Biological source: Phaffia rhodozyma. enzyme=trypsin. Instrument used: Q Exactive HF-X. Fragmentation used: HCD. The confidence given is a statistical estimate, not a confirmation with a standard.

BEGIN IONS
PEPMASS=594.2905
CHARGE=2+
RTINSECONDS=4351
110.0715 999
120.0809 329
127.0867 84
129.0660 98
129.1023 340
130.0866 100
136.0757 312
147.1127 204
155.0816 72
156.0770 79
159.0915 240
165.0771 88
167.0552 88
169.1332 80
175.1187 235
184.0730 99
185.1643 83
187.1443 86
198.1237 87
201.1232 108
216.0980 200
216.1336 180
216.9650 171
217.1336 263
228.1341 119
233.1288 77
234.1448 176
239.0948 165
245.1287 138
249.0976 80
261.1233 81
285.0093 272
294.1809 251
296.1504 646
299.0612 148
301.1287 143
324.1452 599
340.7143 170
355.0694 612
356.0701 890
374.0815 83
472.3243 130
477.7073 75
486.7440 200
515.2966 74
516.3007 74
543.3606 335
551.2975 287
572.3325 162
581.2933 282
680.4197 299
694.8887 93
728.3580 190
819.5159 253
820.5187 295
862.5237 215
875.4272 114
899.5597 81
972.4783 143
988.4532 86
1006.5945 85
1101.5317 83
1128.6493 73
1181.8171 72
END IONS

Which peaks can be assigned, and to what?
* 129.10 = y1-H2O
* 120.08 = imm F
* 136.08 = imm Y
* 581.29 = y5
* 147.11 = y1
* 216.10 = b2
* 486.74 = y8 2+
* 728.36 = y6
* 216.13 = y2-H2O
* 234.14 = y2
* 972.48 = y8
* 875.43 = y7
* 130.09 = y1-NH3

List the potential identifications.
TNPFFPSYSK
Est. probability: 0.99

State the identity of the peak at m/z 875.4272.
The annotation at m/z 875.4272 is y7, which stands for the last 7 residues (FFPSYSK), charge 1+.

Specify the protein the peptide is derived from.
Zn(2)-C6 fungal-type DNA-binding domain (A0A0F7SQU0), residues 452 to 461.

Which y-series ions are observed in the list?
y1, y2, y5, y6, y7 and y8.

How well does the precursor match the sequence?
With a calculated m/z of 594.2902, the error comes to +0.5 ppm.